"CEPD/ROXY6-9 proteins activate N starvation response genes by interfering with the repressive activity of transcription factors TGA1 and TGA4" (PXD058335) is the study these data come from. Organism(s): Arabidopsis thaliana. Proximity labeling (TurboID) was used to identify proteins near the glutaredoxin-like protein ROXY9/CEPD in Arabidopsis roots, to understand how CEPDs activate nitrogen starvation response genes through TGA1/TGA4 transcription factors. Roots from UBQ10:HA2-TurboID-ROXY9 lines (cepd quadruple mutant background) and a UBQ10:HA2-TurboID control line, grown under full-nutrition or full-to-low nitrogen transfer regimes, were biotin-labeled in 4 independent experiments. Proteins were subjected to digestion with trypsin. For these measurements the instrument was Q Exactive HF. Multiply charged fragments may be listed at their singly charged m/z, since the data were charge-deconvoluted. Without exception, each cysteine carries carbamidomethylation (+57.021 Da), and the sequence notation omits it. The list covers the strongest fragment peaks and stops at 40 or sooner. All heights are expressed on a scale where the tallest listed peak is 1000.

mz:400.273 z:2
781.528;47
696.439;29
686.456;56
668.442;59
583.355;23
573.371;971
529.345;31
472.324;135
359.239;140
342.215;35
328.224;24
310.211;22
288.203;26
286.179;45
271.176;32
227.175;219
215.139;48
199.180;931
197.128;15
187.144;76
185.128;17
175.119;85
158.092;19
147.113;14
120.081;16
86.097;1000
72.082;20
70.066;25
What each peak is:
ion	m/z
imm(L/I)	86.097
y1-NH3	158.092
y1	175.119
internal-LA	185.128
internal-IT-CO	187.144
internal-IT-H2O	197.128
a2	199.180
internal-IT	215.139
b2	227.175
y2-NH3	271.176
y2	288.203
b3-H2O	310.211
b3	328.224
y3-NH3	342.215
y3	359.239
y4	472.324
y5	573.371
y6-H2O	668.442
y6	686.456
Possible peptides:
#1 LITLALR	98%
PTMs: none | Molecular formula: C37H70N10O9 | Intensity explained: 94% | Backbone bonds with an ion: 6 of 6 | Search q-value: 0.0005